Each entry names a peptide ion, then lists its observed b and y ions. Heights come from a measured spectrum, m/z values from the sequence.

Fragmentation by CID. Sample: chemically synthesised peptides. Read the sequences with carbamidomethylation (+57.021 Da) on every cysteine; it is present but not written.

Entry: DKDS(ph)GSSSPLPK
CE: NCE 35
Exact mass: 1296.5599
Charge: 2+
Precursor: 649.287
591.77(999) = y11++
583.18(140) = b5
1054.41(90) = b10
244.13(60) = b2
541.33(60) = y5
939.42(50) = y9
359.16(40) = b3
454.30(40) = y4
576.23(40) = b11++
628.37(20) = y6
527.73(10) = y10++
670.21(10) = b6
715.40(10) = y7
1151.46(10) = b11

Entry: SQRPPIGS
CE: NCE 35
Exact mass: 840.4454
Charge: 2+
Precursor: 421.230
626.36(999) = y6
679.39(979) = b6
372.20(619) = b3
470.26(619) = y5
368.71(579) = b7++
340.20(440) = b6++
216.10(400) = b2
163.07(340) = y2
736.41(170) = b7
377.71(150) = y7++
373.21(110) = y4
283.66(70) = b5++
313.68(20) = y6++
469.25(20) = b4
566.30(20) = b5

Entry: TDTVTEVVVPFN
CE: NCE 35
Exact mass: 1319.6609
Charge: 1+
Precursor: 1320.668
944.49(999) = b9
845.43(340) = b8
1188.61(100) = b11
746.36(60) = b7

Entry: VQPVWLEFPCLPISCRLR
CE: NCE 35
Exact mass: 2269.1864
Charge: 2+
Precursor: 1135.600
1022.04(999) = y16++
709.87(340) = y11++
1418.74(190) = y11
1271.67(170) = y10
923.98(150) = y14++
1014.59(90) = y8
901.50(80) = y7
830.94(60) = y13++
999.53(60) = b8
1547.78(60) = y12
774.39(50) = y12++
852.46(50) = b7
636.34(40) = y10++
1983.00(40) = b16
587.81(30) = y9++
723.42(30) = b6
1086.07(30) = y17++
1256.61(30) = b10
1660.87(30) = y13
610.33(20) = b5
691.37(20) = y5
992.00(20) = b16++
1369.70(20) = b11
1846.95(20) = y14
444.30(10) = y3
604.33(10) = y4
973.51(10) = y15++
1096.58(10) = b9

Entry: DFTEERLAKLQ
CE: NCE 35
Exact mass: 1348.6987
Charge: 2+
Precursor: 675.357
602.32(999) = b10++
617.84(969) = y10++
1090.55(460) = b9
1203.64(410) = b10
962.46(360) = b8
544.31(220) = y9++
545.78(180) = b9++
260.16(160) = y2
857.52(110) = y7
388.26(100) = y3
728.48(90) = y6
891.42(90) = b7
778.34(80) = b6
622.24(70) = b5
429.26(60) = y7++
1087.61(60) = y9
572.38(50) = y5
986.56(50) = y8
459.29(40) = y4
263.10(30) = b2
364.15(30) = b3
493.19(30) = b4
389.67(20) = b6++
446.21(10) = b7++

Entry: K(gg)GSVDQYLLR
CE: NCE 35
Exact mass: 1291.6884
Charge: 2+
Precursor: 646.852
807.44(999) = y6
692.41(779) = y5
993.54(709) = y8
906.50(529) = y7
564.35(410) = y4
300.17(400) = b2
601.29(380) = b5
1050.56(360) = y9
401.29(330) = y3
486.27(280) = b4
288.20(240) = y2
1118.58(240) = b9
1005.50(190) = b8
387.20(170) = b3
892.42(160) = b7
729.35(130) = b6
301.15(40) = b5++
525.78(40) = y9++
559.80(10) = b9++

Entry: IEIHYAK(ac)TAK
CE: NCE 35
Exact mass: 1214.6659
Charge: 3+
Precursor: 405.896
487.28(999) = y8++
551.80(729) = y9++
243.13(140) = b2
362.21(70) = y6++
430.73(70) = y7++
723.40(70) = y6
489.30(40) = y4
493.28(30) = b4
560.34(30) = y5
247.14(10) = b4++
319.20(10) = y3